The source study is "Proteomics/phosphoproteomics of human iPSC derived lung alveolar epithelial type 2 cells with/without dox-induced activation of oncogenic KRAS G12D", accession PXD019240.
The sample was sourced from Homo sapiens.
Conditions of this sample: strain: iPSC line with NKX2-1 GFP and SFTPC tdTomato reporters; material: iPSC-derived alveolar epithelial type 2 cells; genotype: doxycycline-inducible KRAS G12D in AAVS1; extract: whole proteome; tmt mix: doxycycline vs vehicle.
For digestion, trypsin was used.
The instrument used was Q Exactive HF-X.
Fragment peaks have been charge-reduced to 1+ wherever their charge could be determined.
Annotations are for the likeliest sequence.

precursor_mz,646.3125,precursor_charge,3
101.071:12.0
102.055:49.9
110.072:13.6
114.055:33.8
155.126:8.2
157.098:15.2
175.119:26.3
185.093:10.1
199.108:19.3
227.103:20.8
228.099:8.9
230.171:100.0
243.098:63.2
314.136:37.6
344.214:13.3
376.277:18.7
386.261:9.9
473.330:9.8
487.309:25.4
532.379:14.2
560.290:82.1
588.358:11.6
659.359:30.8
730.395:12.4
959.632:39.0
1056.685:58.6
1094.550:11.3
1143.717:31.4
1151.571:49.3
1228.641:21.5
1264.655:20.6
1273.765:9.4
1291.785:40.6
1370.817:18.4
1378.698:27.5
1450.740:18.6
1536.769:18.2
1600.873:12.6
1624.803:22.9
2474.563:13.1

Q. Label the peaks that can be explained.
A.
m/z 175.119: y1 +R
m/z 532.379: y2 +K[+229.1629]
m/z 1094.550: y7
m/z 1151.571: y8 +G
m/z 1264.655: y9 +L
m/z 1378.698: y10 +N
m/z 1536.769: y12 +SA
m/z 114.055: b1 +[+42.0106]-A
m/z 243.098: b2 +E
m/z 314.136: b3 +A
m/z 102.055: imm E
m/z 230.171: intact tag

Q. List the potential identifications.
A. [+42.0106]-AEASSANLGSGC[+57.0215]EEK[+229.1629]R (confident)

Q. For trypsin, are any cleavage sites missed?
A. Missed after K15; count 1.

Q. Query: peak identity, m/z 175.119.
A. The identity of the m/z 175.119 peak is y1: the last residue (R), charge 1+.

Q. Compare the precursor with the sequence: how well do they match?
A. We calculate m/z 646.3126, so the error is -0.1 ppm.